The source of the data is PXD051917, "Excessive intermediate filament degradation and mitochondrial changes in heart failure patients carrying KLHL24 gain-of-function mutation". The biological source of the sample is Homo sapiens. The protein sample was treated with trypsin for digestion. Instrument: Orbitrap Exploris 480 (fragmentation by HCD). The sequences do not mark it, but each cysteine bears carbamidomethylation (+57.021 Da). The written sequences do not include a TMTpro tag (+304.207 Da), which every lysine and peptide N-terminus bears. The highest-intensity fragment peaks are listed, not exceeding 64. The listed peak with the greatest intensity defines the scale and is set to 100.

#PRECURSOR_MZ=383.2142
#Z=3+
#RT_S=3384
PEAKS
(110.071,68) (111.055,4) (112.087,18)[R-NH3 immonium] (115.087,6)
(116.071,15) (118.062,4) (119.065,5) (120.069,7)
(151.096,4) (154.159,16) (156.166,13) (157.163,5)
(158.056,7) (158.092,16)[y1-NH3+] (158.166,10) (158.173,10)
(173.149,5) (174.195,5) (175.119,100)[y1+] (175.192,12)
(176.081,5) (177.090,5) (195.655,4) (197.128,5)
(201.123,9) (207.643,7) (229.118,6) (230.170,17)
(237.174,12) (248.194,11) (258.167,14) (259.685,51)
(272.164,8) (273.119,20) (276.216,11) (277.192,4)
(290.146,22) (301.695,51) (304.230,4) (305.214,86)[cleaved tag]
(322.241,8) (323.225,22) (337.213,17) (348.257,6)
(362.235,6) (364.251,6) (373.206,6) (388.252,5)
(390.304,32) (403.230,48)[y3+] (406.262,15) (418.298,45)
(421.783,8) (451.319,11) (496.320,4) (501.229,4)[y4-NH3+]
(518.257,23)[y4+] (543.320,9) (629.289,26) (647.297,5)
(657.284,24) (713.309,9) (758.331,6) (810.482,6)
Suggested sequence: DLPDEVR
Confidence: fairly high
Elemental formula: C43[13C]7H83N11[15N]2O17; Calculated monoisotopic mass: 1146.6205 Da; Matched intensity: 29%; Bonds covered: 3 of 6; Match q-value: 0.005